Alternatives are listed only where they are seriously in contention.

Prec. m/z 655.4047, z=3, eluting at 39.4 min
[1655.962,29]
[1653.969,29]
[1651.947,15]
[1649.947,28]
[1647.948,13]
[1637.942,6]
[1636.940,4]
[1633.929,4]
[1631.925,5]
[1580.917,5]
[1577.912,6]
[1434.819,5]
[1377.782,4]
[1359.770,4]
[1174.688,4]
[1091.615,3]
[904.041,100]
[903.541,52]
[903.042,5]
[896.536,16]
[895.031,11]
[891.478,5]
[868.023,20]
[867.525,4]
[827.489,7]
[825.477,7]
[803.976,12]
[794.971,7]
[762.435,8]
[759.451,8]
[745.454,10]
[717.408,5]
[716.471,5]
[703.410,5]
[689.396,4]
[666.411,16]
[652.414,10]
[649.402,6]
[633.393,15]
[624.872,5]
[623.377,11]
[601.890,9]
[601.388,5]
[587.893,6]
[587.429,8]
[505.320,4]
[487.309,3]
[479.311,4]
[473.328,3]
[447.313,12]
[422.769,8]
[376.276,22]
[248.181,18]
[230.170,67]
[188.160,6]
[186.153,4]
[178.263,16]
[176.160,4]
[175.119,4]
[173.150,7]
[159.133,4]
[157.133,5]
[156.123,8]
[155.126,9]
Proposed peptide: (+229.16)-K(+229.16)EK(+229.16)EEWAK(+229.16)
Posterior probability: 0.99
Other possibilities: -
Modified residues: a TMT 6/10/11-plex tag on the N-terminus, a TMT 6/10/11-plex tag on K1, a TMT 6/10/11-plex tag on K3 and a TMT 6/10/11-plex tag on K8; Formula: C79[13C]16H154N16[15N]4O23; Calculated mass: 1963.1914 Da; Matched intensity: 27%; Precursor neutral mass: 1963.192 Da; Order taken from the database: none
Peak assignments: 230.170 is cleaved tag, 376.276 is y1, 447.313 is y2, 587.429 is b1, 601.890 is b4++, 624.872 is y6++, 633.393 is y3, 649.402 is precursor-H2O+++, 666.411 is b5++, 689.396 is y7++, 716.471 is b2, 759.451 is b6++, 762.435 is y4, 794.971 is b7++, 891.478 is y5, 1359.770 is y7-H2O, 1377.782 is y7

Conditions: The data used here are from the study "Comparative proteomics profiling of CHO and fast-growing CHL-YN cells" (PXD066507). The biological material was derived from Cricetulus griseus. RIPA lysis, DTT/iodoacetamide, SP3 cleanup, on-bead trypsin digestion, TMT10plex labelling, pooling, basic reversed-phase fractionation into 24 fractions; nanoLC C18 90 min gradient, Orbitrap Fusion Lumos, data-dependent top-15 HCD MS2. Proteolysis: trypsin. Fragmentation by HCD; spectra measured on Orbitrap Fusion Lumos.